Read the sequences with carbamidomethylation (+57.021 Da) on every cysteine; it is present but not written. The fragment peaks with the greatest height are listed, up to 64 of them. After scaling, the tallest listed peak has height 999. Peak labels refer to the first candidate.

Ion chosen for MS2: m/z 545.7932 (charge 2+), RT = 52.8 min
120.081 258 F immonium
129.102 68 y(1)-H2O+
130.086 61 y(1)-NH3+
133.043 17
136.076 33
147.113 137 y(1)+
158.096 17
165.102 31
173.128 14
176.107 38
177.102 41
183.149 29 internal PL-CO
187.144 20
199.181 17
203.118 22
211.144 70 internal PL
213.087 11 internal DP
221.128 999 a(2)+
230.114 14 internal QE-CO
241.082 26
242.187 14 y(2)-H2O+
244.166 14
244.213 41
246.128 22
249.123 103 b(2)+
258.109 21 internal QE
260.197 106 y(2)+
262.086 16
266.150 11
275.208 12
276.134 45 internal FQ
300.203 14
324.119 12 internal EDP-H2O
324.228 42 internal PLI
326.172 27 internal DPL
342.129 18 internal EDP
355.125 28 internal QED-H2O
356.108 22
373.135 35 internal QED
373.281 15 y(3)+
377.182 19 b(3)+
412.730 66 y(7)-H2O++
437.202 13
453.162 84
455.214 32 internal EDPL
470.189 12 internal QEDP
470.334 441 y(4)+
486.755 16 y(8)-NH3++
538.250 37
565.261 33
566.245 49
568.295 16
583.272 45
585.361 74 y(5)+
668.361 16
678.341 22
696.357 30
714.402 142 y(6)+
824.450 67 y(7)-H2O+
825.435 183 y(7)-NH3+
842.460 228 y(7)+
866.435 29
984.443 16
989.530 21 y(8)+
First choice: TFQEDPLIK
Estimated confidence: 99%
Calculated monoisotopic mass: 1089.5706 Da
Matched intensity: 81%
Bonds covered: 8 of 8
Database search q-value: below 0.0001
Species: Entamoeba histolytica
Measured neutral mass: 1089.572 Da

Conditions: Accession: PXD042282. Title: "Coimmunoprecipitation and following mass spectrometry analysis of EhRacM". The sample is from Entamoeba histolytica HM-1:IMSS. Conditions of this sample: strain: HM-1:IMSS; material: trophozoites; genotype: empty vector (pEhEx-HA mock); treatment: DSP crosslinking; medium: BIS medium; extract: anti-HA co-immunoprecipitation eluate. The proteins were cleaved with trypsin. The spectra were recorded on Orbitrap Fusion Lumos.